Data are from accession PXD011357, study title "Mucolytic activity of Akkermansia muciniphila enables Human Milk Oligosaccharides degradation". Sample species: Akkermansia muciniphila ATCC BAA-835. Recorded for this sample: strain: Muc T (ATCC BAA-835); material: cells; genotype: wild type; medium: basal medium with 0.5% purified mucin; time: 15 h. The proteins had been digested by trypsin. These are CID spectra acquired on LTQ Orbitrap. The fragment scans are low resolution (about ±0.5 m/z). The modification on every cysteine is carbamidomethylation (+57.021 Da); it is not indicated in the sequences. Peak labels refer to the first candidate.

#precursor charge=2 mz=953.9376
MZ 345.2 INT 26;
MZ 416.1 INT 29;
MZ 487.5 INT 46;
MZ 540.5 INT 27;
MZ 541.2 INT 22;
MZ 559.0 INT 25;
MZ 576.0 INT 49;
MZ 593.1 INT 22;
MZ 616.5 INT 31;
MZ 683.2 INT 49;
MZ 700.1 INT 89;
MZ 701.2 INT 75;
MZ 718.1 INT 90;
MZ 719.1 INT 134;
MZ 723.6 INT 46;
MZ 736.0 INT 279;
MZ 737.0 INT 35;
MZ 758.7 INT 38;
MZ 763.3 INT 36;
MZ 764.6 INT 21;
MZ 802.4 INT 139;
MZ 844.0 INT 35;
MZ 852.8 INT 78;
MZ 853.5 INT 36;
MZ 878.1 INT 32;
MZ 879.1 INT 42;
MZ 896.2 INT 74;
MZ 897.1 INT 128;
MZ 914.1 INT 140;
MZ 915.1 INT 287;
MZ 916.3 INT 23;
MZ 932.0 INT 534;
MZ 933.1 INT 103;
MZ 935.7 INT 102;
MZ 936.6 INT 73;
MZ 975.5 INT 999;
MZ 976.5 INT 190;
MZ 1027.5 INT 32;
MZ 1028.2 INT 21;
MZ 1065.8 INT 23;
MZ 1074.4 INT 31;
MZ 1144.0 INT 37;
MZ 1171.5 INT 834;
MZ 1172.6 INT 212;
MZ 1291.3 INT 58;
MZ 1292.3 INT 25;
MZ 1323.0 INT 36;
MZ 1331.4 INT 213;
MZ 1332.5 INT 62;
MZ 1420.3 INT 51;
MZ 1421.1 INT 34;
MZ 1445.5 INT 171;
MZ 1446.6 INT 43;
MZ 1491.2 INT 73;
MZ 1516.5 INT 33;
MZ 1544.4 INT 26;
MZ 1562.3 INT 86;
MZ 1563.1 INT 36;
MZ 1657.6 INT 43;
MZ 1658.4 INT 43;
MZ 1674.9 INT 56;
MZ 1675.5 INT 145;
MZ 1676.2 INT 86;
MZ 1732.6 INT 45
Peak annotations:
  345.2 y3+
  416.1 y4+
  763.3 y7+
  878.1 y8+
  975.5 y9+
  1074.4 y10+
  1171.5 y11+
  1331.4 y12+
  1445.5 y13+
  1516.5 y14+
  758.7 y14++
  802.4 y15++
  852.8 y16++
  896.2 y17++
  576.0 b6+
  736.0 b7+
  932.0 b9+
  1291.3 b12+
  1420.3 b13+
  1562.3 b15+
  1675.5 b16+
  1732.6 b17+
  559.0 b6-NH3+
  718.1 b7-H2O+
  719.1 b7-NH3+
  914.1 b9-H2O+
  915.1 b9-NH3+
  1544.4 b15-H2O+
  1657.6 b16-H2O+
  737.0 b7+ M+1
  933.1 b9+ M+1
  976.5 y9+ M+1
  1172.6 y11+ M+1
  1292.3 b12+ M+1
  1332.5 y12+ M+1
  1446.6 y13+ M+1
Putative peptide: DSTSANCPVPDFEAALGR - 99%
Theoretical neutral mass: 1905.8527 Da
Mass error: +4.2 ppm
Share of listed intensity explained: 80%
Cleavages seen: 17 of 17
Protein match: Glutamyl-tRNA(Gln) amidotransferase subunit A (gatA, B2UMP4)
Position in protein: 229-246
Species: Akkermansia muciniphila
Order not fixed by the main ion series: none